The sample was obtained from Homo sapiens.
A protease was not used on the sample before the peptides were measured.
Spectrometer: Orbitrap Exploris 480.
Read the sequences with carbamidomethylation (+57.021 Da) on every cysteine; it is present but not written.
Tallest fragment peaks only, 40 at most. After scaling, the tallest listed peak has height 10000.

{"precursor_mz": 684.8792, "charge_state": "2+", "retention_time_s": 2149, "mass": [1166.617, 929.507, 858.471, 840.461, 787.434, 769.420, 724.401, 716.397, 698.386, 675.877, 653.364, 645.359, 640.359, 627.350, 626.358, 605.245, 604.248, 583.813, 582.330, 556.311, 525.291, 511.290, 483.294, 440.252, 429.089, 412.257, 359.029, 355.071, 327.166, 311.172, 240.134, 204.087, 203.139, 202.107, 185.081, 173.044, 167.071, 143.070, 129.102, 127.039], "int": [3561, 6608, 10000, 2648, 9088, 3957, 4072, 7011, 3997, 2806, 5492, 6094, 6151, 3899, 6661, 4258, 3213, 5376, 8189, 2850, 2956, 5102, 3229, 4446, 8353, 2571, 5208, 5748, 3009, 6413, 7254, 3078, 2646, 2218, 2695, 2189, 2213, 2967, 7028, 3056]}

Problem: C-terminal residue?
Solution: Alanine, written A.

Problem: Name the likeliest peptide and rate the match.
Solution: [-17.0265]-QKSLAAAAGKQELA (almost certain)

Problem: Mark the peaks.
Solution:
203.139	y2
645.359	y6
716.397	y7
787.434	y8
858.471	y9
929.507	y10
240.134	b2
327.166	b3
440.252	b4
511.290	b5
582.330	b6
653.364	b7
724.401	b8
1166.617	b12
583.813	b12²⁺
640.359	b13²⁺
627.350	y6-H2O
698.386	y7-H2O
769.420	y8-H2O
840.461	y9-H2O
556.311	y12-H2O²⁺
412.257	a4
483.294	a5
675.877	parent-H2O²⁺

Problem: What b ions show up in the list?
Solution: b2, b3, b4, b5, b6, b7, b8, b12 and b13.

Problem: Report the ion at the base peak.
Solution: At m/z 858.471: y9, corresponding to the last 9 residues (AAAGKQELA), charge 1+.